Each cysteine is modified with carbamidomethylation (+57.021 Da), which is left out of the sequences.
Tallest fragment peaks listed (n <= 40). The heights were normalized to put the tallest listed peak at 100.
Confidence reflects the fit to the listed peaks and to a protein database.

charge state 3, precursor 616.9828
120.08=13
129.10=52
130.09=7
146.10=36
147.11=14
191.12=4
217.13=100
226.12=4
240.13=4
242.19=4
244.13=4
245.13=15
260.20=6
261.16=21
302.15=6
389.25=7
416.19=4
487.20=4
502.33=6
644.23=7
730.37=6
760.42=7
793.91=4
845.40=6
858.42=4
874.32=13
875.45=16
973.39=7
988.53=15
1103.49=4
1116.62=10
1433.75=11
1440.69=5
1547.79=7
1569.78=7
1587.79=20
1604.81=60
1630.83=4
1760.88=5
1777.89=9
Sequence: (+26.02)-AFGNSTEKLDEELKNK (probable)
Mods: an acetaldehyde adduct on the N-terminus | Calculated monoisotopic mass: 1847.9265 Da | Bond coverage: 11 of 15 | From protein: Ubiquitin carboxyl-terminal hydrolase 16 (USP16, Q9Y5T5) | Precursor neutral mass: 1847.927 Da
Fragment annotation: 147.11 = y1, 261.16 = y2, 389.25 = y3, 502.33 = y4, 760.42 = y6, 875.45 = y7, 988.53 = y8, 1116.62 = y9, 1433.75 = y12, 1547.79 = y13, 1604.81 = y14, 245.13 = b2, 302.15 = b3, 416.19 = b4, 129.10 = y1-H2O, 130.09 = y1-NH3, 244.13 = y2-NH3, 858.42 = y7-NH3, 1587.79 = y14-NH3, 793.91 = y14-H2O^2+, 217.13 = a2, 242.19 = internal KL, 487.20 = internal LDEE, 120.08 = imm F

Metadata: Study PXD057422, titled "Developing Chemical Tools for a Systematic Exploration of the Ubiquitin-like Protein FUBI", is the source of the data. Derived from Homo sapiens. Sample details: strain: HEK293T; material: cell lysate pulldown; extract: neutravidin affinity pulldown. Enzyme used for proteolysis: trypsin. Acquisition was done on Orbitrap Exploris 480. Peaks come from MaxQuant's processed lists, in which most multiply charged fragments are given as 1+.